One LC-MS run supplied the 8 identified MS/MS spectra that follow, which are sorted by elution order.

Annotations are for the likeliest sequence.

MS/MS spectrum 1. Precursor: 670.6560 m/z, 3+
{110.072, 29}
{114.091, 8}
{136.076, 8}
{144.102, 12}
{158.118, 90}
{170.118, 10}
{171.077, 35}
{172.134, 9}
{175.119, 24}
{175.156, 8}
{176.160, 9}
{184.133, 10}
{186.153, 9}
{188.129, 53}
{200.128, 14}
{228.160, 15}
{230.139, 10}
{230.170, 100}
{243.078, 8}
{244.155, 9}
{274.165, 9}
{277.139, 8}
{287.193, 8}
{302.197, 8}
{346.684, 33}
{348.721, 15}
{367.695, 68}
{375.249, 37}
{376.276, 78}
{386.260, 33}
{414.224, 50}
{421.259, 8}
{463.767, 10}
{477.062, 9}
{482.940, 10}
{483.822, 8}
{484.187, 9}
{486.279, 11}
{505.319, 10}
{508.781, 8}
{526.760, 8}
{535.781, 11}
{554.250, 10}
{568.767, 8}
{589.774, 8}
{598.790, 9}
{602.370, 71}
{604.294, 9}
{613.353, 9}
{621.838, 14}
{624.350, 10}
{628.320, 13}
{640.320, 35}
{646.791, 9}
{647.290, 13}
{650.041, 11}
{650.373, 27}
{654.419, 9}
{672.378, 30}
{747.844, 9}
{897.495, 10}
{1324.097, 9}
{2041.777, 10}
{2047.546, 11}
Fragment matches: 376.276 = y1 +K(+229.16), 505.319 = y2 +E, 602.370 = y3 +P, 287.193 = b1 +(+229.16)-G, 386.260 = b2 +V, 348.721 = b5++ +PGR, 554.250 = b8++ +E(+37.95)ED, 589.774 = b9++ +A, 647.290 = b10++ +D, 244.155 = y2-H2O++, 230.170 = whole tag
Candidate peptides: {"(+229.16)-GVPGREEDADDPEK(+229.16) with a calcium ion in place of two protons (+37.947 Da); the site is not settled": 0.90}

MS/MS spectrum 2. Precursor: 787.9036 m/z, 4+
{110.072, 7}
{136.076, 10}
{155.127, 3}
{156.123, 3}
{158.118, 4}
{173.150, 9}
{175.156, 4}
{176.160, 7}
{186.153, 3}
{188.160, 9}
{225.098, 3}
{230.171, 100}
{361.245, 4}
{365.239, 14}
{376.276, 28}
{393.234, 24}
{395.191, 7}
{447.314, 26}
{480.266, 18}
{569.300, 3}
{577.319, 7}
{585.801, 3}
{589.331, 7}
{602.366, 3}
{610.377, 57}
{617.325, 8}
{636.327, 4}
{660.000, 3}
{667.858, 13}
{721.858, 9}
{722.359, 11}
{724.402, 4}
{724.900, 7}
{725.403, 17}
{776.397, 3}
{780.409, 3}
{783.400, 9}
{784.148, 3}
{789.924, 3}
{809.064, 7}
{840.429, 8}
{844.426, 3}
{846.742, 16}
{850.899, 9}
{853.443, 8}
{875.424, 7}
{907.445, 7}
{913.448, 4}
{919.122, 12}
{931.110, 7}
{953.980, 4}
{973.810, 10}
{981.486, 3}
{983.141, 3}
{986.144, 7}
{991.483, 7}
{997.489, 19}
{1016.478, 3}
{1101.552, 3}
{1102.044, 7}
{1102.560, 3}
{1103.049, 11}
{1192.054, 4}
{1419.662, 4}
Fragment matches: 376.276 = y1 +K(+229.16), 447.314 = y2 +A, 610.377 = y3 +Y, 725.403 = y4 +D, 840.429 = y5 +D, 585.801 = y8++ +SSR, 721.858 = y11++ +SNA, 850.899 = y13++ +EE, 907.445 = y14++ +L, 844.426 = y19+++, 919.122 = y21+++ +SH, 393.234 = b1 +(+229.16)-Y, 480.266 = b2 +S, 617.325 = b3 +H, 395.191 = b5++ +GD, 667.858 = b8++ +STK(+229.16), 724.402 = b9++ +L, 853.443 = b11++ +EE, 569.300 = b11+++, 953.980 = b13++ +SN, 636.327 = b13+++, 660.000 = b14+++ +A, 846.742 = b19+++, 780.409 = b10-NH3++, 365.239 = a1, 589.331 = a3, 783.400 = precursor-NH3++++, 225.098 = internal-SH, 110.072 = Imm-H, 136.076 = Imm-Y, 230.171 = whole tag, 722.359 = y11++ 13C, 724.900 = b9++ 13C
Candidate peptides: {"(+229.16)-YSHGDSTK(+229.16)LEESNASSRDDYAK(+229.16) selected as M+1": 0.99}

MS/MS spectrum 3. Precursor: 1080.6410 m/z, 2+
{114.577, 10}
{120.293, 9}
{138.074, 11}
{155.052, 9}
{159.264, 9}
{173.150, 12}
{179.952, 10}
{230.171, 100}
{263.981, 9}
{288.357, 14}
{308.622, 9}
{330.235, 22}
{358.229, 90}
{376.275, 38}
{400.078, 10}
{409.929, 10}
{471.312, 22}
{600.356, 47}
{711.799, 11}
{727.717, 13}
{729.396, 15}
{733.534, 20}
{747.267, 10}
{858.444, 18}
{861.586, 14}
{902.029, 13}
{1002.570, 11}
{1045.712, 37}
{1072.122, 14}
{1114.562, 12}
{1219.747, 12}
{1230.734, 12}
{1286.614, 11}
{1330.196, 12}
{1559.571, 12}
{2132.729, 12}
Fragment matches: 376.275 = y1 +K(+229.16), 733.534 = y2 +K(+229.16), 861.586 = y3 +Q, 1045.712 = y5 +AL, 358.229 = b1 +(+229.16)-Q, 471.312 = b2 +L, 600.356 = b3 +E, 729.396 = b4 +E, 858.444 = b5 +E, 1114.562 = b7 +QQ, 330.235 = a1, 230.171 = whole tag
Candidate peptides: {"(+229.16)-QLEEEQQALQK(+229.16)K(+229.16) selected as M+1": 0.99}

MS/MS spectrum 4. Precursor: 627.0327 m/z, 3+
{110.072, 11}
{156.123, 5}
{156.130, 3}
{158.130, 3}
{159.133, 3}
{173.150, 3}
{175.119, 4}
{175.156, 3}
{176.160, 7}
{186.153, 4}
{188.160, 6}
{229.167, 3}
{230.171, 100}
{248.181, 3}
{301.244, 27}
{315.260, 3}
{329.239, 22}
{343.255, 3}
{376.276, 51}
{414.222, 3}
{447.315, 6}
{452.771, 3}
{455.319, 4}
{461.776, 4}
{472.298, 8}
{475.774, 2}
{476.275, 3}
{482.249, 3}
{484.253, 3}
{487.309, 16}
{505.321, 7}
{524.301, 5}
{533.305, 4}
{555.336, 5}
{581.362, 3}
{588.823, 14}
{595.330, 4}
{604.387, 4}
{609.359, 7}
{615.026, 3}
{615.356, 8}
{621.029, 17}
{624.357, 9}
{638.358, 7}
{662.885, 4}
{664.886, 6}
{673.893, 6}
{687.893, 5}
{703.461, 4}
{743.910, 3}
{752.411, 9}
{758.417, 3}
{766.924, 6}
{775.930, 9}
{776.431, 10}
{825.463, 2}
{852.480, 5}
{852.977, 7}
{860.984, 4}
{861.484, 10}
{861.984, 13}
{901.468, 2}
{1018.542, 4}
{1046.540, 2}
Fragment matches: 376.276 = y1 +K(+229.16), 505.321 = y2 +E, 604.387 = y3 +V, 703.461 = y4 +V, 484.253 = y6++ +PE(+37.95), 662.885 = y7++ +K(+229.16), 775.930 = y9++ +PE, 329.239 = b1 +(+229.16)-V, 555.336 = b3 +PE, 588.823 = b6++ +K(+229.16)PE(+37.95), 638.358 = b7++ +V, 687.893 = b8++ +V, 752.411 = b9++ +E, 487.309 = y2-H2O, 766.924 = y9-H2O++, 301.244 = a1, 621.029 = precursor-H2O+++, 455.319 = internal-K(+229.16)P, 230.171 = whole tag, 776.431 = y9++ 13C
Candidate peptides: {"(+229.16)-VPEK(+229.16)PEVVEK(+229.16) + a calcium ion in place of two protons (+37.947 Da) (site open)": 0.90}

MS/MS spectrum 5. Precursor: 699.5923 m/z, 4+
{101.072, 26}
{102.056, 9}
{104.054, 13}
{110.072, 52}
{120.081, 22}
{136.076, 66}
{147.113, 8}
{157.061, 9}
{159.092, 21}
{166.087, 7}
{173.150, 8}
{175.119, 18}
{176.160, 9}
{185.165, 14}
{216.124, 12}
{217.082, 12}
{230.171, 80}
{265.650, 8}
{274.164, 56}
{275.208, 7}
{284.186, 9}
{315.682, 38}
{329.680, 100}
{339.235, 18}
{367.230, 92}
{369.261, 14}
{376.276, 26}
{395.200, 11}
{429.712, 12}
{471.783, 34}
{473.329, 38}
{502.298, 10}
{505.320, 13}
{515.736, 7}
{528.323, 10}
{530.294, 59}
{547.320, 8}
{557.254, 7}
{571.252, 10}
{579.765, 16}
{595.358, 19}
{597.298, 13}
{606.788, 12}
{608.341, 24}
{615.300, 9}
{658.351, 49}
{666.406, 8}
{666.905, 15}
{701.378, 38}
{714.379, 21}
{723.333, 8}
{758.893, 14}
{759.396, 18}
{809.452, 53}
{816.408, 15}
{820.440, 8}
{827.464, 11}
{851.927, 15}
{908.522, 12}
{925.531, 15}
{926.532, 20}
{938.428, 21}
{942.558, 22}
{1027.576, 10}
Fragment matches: 376.276 = y1 +K(+229.16), 473.329 = y2 +P, 942.558 = y6, 471.783 = y6++, 528.323 = y7++ +I, 608.341 = y8++ +C(+57.02), 701.378 = y9++ +W, 758.893 = y10++ +D, 816.408 = y11++ +D, 851.927 = y12++ +A, 367.230 = b1 +(+229.16)-H, 530.294 = b2 +Y, 265.650 = b2++, 658.351 = b3 +Q, 329.680 = b3++, 395.200 = b4++ +M, 925.531 = y6-NH3, 429.712 = b5-H2O++, 339.235 = a1, 502.298 = a2, 217.082 = internal-SE, 557.254 = internal-WC(+57.02)IP, 101.072 = Imm-Q, 102.056 = Imm-E, 104.054 = Imm-M, 110.072 = Imm-H, 136.076 = Imm-Y, 159.092 = Imm-W, 230.171 = whole tag, 759.396 = y10++ 13C, 926.532 = y6-NH3 13C
Candidate peptides: {"(+229.16)-HYQMSSEADDWC(+57.02)IPSREPK(+229.16) selected as M+1": 0.99}

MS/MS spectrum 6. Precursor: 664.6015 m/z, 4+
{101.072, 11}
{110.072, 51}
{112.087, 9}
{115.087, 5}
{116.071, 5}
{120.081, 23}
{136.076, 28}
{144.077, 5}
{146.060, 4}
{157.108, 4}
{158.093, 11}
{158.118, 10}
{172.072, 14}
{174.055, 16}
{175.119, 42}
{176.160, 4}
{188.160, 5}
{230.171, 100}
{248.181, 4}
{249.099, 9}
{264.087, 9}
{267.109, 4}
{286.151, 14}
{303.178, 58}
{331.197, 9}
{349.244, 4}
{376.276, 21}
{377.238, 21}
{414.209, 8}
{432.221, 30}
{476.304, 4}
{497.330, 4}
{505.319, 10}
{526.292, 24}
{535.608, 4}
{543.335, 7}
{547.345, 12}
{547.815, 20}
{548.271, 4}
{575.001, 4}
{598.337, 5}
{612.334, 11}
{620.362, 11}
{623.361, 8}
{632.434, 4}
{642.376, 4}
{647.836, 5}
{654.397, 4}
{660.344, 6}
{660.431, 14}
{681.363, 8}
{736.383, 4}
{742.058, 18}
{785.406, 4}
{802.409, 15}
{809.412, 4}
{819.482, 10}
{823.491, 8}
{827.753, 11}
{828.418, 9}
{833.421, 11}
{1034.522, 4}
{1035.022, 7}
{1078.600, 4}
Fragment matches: 175.119 = y1 +R, 303.178 = y2 +Q, 432.221 = y3 +E, 526.292 = y6++ +FK(+229.16)D, 647.836 = y8++ +QD, 377.238 = b1 +(+229.16)-F, 547.345 = b3 +LG, 660.431 = b4 +L, 823.491 = b5 +Y, 547.815 = b7++ +RD, 612.334 = b8++ +E, 802.409 = b11++ +HQD, 157.108 = y1-H2O, 158.093 = y1-NH3, 286.151 = y2-NH3, 414.209 = y3-H2O, 736.383 = b10-NH3++, 349.244 = a1, 632.434 = a4, 249.099 = internal-EH-H2O, 267.109 = internal-EH, 620.362 = internal-DFK(+229.16), 101.072 = Imm-Q, 110.072 = Imm-H, 112.087 = Imm-R-NH3, 120.081 = Imm-F, 136.076 = Imm-Y, 230.171 = whole tag
Candidate peptides: {"(+229.16)-FLGLYRDEHQDFK(+229.16)DEQR selected as M+1": 0.99}

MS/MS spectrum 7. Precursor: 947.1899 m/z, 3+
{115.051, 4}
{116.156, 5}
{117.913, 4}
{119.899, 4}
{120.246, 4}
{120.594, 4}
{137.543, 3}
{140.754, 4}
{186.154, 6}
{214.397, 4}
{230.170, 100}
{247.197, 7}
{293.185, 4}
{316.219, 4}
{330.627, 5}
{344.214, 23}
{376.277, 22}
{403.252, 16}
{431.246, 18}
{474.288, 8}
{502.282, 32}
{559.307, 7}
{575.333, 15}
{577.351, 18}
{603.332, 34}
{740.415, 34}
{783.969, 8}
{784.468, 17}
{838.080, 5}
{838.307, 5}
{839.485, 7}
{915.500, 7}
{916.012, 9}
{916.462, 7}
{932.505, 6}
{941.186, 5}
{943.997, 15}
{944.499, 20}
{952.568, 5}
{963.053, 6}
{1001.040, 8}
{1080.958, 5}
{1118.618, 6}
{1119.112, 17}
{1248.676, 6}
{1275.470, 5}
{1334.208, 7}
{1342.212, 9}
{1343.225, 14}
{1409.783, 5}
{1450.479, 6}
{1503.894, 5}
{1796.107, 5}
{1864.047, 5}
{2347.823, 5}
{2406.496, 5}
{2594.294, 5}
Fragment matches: 376.277 = y1 +K(+229.16), 577.351 = y3 +SN, 740.415 = y4 +Y, 839.485 = y5 +V, 952.568 = y6 +L, 783.969 = y9++ +K(+229.16)QE, 1118.618 = y15++, 344.214 = b1 +(+229.16)-N, 431.246 = b2 +S, 502.282 = b3 +A, 603.332 = b4 +T, 916.462 = b7 +PSE, 943.997 = b13++, 316.219 = a1, 403.252 = a2, 474.288 = a3, 575.333 = a4, 941.186 = precursor-NH3+++, 230.170 = whole tag, 784.468 = y9++ 13C, 944.499 = b13++ 13C, 1119.112 = y15++ 13C
Candidate peptides: {"(+229.16)-NSATPSELNEK(+229.16)QELVYSNK(+229.16) selected as M+1": 0.98}

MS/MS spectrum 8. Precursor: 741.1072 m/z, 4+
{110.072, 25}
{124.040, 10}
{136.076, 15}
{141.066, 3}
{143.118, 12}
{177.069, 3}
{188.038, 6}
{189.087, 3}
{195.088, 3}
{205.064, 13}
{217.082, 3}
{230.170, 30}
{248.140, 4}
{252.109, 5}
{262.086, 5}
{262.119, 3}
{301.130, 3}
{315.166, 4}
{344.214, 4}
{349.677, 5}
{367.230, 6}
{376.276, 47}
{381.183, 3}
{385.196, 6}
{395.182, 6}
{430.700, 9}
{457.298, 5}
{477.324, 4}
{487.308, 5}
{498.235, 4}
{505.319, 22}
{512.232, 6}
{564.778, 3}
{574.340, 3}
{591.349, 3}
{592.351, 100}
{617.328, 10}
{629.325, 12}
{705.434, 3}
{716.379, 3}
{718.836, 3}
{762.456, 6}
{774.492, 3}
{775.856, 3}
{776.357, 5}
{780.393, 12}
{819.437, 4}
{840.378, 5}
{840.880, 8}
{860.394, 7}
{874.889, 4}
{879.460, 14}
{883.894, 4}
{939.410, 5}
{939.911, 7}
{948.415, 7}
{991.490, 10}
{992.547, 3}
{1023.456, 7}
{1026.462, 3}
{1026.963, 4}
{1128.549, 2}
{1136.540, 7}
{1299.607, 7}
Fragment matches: 376.276 = y1 +K(+229.16), 505.319 = y2 +E, 592.351 = y3 +S, 705.434 = y4 +I, 762.456 = y5 +G, 367.230 = b1 +(+229.16)-H, 629.325 = b3 +FD, 315.166 = b3++, 395.182 = b4++ +C(+57.02), 860.394 = b5 +A, 430.700 = b5++, 1023.456 = b6 +Y, 512.232 = b6++, 1136.540 = b7 +L, 1299.607 = b8 +Y, 718.836 = b9++ +H, 775.856 = b10++ +N, 840.378 = b11++ +E, 883.894 = b12++ +S, 948.415 = b13++ +E, 1026.462 = b15++ +VG, 487.308 = y2-H2O, 574.340 = y3-H2O, 344.214 = y4-H2O++, 874.889 = b12-H2O++, 939.410 = b13-H2O++, 939.911 = b13-NH3++, 177.069 = internal-GM(+15.99)-CO, 189.087 = internal-ES-CO, 205.064 = internal-GM(+15.99), 217.082 = internal-ES, 252.109 = internal-HN, 262.086 = internal-GM(+15.99)G, 301.130 = internal-YH, 110.072 = Imm-H, 136.076 = Imm-Y, 230.170 = whole tag, 776.357 = b10++ 13C, 840.880 = b11++ 13C, 1026.963 = b15++ 13C
Candidate peptides: {"(+229.16)-HFDC(+57.02)AYLYHNESEVGM(+15.99)GISEK(+229.16) selected as M+1": 0.99}

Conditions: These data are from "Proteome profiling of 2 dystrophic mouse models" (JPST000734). organism=Mus musculus. The sample: strain: C57BL/6 background; material: tibialis anterior muscle; health: mixed: healthy and Duchenne muscular dystrophy models; time: 16 weeks of age; multiplexed genotypes: wild type, mdx, mdx52 (3 mice each); fraction: IEF fraction 72. Enzymatic digestion was performed using trypsin. Fragment spectra were generated by HCD and measured on Q Exactive.